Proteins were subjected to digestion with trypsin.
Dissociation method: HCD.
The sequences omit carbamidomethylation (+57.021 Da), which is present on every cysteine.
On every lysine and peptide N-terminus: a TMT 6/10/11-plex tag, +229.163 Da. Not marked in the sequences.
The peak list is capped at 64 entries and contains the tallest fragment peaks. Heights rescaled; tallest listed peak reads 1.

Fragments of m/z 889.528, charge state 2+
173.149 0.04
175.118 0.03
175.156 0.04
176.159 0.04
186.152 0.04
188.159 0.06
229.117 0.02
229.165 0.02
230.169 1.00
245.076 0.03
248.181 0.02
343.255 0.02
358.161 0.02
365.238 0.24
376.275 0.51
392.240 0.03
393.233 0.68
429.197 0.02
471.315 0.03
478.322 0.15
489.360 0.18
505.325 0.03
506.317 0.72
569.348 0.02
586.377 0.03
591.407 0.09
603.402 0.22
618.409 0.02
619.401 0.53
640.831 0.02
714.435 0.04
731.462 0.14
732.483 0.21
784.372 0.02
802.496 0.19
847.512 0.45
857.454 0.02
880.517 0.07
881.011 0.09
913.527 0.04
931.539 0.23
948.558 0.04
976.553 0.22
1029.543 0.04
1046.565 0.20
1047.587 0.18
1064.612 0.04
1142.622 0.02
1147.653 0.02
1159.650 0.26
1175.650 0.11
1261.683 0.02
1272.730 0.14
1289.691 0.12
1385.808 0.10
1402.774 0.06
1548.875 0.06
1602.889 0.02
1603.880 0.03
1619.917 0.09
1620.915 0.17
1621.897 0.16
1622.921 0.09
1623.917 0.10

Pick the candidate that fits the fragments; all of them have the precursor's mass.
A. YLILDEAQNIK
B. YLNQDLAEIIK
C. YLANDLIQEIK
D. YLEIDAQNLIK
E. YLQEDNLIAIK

A, sequence YLILDEAQNIK. Matched b and y ions stand at 20 for A, 9 for B, 9 for C, 8 for D and 8 for E.

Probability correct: 0.99
Matched peaks:
ion	m/z
int. LD	229.117
intact tag	230.169
int. DE	245.076
int. LDE	358.161
a1+	365.238
y1+	376.275
b1+	393.233
int. LDEA	429.197
a2+	478.322
y2+	489.360
b2+	506.317
y3-NH3+	586.377
a3+	591.407
y3+	603.402
b3+	619.401
y4-NH3+	714.435
y4+	731.462
b4+	732.483
y5+	802.496
b5+	847.512
precursor-H2O++	880.517
precursor-NH3++	881.011
y6-H2O+	913.527
y6+	931.539
a6+	948.558
b6+	976.553
y7-NH3+	1029.543
y7+	1046.565
b7+	1047.587
y8-NH3+	1142.622
a8+	1147.653
y8+	1159.650
b8+	1175.650
y9+	1272.730
b9+	1289.691
y10+	1385.808
b10+	1402.774